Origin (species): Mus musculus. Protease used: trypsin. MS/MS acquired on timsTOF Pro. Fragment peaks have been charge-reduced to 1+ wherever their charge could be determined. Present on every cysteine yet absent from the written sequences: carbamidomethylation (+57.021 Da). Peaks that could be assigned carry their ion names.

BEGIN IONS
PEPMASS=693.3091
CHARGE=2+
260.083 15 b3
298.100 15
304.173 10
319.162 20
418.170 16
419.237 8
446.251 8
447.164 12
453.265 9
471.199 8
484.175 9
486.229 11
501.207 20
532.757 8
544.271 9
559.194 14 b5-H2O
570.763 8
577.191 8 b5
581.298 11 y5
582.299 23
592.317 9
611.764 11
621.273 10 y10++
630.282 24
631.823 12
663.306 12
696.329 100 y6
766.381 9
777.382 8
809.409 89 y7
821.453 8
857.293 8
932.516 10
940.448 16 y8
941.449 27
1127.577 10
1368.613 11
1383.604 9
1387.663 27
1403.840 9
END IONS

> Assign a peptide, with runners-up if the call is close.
{"SGDWMIDYVSGR": 0.99}

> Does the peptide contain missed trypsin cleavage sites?
The peptide contains none.

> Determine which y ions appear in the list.
y5, y6, y7, y8 and y10.

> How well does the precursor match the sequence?
Calculation gives m/z 693.3114, hence an error of -3.2 ppm.